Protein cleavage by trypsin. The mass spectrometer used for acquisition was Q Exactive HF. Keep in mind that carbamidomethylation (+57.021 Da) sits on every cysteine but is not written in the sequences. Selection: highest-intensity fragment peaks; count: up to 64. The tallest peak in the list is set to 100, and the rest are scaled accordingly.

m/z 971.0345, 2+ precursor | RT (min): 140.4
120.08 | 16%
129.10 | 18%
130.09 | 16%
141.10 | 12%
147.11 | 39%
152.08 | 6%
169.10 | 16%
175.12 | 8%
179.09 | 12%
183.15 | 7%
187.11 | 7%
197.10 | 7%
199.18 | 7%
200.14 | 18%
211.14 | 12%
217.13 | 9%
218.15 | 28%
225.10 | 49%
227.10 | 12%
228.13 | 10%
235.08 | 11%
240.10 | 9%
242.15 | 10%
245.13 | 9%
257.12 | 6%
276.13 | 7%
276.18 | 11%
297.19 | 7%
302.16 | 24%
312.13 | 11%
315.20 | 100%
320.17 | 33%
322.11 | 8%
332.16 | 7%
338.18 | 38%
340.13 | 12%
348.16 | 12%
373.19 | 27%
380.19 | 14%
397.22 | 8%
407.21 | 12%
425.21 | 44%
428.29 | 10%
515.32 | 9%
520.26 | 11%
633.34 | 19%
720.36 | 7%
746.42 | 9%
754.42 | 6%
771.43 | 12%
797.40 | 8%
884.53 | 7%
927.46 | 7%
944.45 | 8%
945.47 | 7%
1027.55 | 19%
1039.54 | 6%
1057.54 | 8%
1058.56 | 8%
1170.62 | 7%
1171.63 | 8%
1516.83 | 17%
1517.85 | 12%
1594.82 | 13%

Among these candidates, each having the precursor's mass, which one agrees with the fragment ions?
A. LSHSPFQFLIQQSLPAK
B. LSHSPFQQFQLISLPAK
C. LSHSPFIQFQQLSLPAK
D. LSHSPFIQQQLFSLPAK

A = LSHSPFQFLIQQSLPAK.

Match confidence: very strong, 99%
Peaks accounted for: y1 = 147.11, y2 = 218.15, y3 = 315.20, y4 = 428.29, y5 = 515.32, y7 = 771.43, y8 = 884.53, y13 = 1516.83, b3 = 338.18, b4 = 425.21, b7 = 797.40, b8 = 944.45, b9 = 1057.54, b10 = 1170.62, y1-18 = 129.10, y1-17 = 130.09, y2-18 = 200.14, y3-18 = 297.19, y7-17 = 754.42, b3-18 = 320.17, b4-18 = 407.21, b9-18 = 1039.54, a4 = 397.22, internal PA-28 = 141.10, internal PA = 169.10, internal LP-28 = 183.15, internal SH-28 = 197.10, internal LP = 211.14, internal PF-28 = 217.13, internal SH = 225.10, internal IQ = 242.15, internal PF = 245.13, internal QQ = 257.12, internal FQ = 276.13, internal SHS = 312.13, internal SPF = 332.16, internal PFQF = 520.26, internal PFQFL = 633.34, internal PFQFLI = 746.42, F immonium = 120.08, b10 iso1 = 1171.63